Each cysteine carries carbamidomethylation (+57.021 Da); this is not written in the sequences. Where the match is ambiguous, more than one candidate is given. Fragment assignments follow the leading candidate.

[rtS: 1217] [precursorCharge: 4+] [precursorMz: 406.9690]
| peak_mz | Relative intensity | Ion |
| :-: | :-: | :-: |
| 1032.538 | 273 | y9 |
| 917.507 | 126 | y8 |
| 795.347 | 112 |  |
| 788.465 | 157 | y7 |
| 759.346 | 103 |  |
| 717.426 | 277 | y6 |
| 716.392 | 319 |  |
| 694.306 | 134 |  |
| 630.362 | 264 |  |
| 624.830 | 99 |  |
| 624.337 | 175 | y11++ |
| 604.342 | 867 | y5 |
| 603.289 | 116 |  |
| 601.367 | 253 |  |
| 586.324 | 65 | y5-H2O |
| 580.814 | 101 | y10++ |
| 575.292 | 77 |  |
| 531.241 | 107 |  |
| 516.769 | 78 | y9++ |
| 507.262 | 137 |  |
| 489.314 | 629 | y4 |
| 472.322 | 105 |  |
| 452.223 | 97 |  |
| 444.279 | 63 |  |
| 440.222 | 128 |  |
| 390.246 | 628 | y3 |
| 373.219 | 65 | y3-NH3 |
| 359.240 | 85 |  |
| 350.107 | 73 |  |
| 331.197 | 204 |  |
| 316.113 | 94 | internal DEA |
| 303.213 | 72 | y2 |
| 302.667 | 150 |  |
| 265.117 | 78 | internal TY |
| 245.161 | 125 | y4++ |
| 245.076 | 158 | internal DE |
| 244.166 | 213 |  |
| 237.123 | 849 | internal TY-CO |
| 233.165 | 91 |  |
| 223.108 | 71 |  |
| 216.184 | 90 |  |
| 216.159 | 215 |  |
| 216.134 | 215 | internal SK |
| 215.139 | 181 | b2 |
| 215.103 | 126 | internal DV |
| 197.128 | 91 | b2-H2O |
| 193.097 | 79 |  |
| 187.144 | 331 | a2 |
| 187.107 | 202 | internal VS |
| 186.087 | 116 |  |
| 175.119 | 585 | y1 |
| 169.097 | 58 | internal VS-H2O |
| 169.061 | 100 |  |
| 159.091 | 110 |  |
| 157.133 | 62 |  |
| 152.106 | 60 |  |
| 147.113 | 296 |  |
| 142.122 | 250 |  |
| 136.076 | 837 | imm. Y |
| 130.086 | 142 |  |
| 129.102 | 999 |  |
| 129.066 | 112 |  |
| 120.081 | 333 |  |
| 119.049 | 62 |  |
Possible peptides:
1. ITYSKDEALDVSKR	99%
Mods: none
Chemical formula: C70H117N19O25
Calculated monoisotopic mass: 1623.8468 Da
Error: +0.1 ppm
Intensity explained: 55%
Organism: Echinococcus multilocularis
Observed mass: 1623.847 Da
Order taken from the database: I1-T2

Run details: Material from Echinococcus multilocularis was analysed. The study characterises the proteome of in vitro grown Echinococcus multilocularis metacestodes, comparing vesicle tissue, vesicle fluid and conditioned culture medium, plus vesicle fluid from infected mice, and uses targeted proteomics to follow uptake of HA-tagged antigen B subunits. Vesicle tissue lysed in 8 M urea, reduced, alkylated, short SDS-PAGE, lane cut into five slices, in-gel trypsin digestion; nanoLC C18 40-min gradient on Q Exactive, data-dependent top-10 label-free acquisition. Recorded for this sample: material: metacestode vesicle tissue; method: nanoLC C18, Q Exactive, data-dependent label-free. Digestion was done with trypsin. Fragmentation used: HCD.